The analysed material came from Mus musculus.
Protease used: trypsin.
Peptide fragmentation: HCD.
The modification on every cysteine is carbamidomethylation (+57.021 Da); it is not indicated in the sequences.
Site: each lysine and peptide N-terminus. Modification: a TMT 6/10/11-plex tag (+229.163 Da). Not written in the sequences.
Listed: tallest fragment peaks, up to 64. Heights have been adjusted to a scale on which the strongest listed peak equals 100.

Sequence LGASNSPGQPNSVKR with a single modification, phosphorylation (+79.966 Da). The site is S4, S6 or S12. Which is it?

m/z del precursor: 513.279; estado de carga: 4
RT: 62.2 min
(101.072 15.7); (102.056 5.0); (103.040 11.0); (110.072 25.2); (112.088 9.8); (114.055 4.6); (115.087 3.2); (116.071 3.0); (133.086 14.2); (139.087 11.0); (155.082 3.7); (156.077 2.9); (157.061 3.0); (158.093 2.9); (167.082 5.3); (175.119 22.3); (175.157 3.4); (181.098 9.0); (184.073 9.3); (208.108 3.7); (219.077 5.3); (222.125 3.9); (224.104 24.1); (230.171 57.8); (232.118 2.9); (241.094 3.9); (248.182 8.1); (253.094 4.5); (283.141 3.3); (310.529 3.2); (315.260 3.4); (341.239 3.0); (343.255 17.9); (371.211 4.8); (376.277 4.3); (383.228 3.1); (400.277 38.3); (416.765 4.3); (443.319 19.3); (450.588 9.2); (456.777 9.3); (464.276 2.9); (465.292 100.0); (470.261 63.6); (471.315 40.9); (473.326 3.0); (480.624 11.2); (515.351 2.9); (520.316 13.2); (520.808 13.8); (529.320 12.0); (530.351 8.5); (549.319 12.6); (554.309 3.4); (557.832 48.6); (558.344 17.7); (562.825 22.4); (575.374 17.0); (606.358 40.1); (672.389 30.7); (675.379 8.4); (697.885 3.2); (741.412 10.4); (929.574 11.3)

Site: S6. Peptide: LGASNS(ph)PGQPNSVKR. Modification at S6 explains b(4) at 558.344 and b(5) at 672.389; modification at S4 does not. Putting the modification on S6 matches y(6)^2+ at 465.292, y(8)^2+ at 557.832 and y(9)^2+ at 606.358; putting it on S12 does not.

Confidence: secure
Explained peaks: 465.292 [y(6)^2+]; 230.171 [whole tag]; 557.832 [y(8)^2+]; 471.315 [b(3)]; 606.358 [y(9)^2+]; 400.277 [b(2)]; 672.389 [b(5)]; 175.119 [y(1)]; 443.319 [a(3)]; 343.255 [b(1)]; 558.344 [b(4)]; 101.072 [imm. Q]; 520.808 [y(7)-NH3^2+]; 520.316 [y(7)-H2O^2+]; 549.319 [y(8)-NH3^2+]; 529.320 [y(7)^2+]; 929.574 [y(6)]; 741.412 [b(6)-H3PO4]; 112.088 [imm. R-NH3]; 456.777 [y(6)-NH3^2+]; 530.351 [a(4)]; 416.765 [y(5)^2+]; 155.082 [int(PG)]; 315.260 [a(1)]; 283.141 [int(PGQ)]; 310.529 [y(6)^3+]; 697.885 [y(11)-H3PO4^2+]; 158.093 [y(1)-NH3]; 515.351 [y(2)-NH3]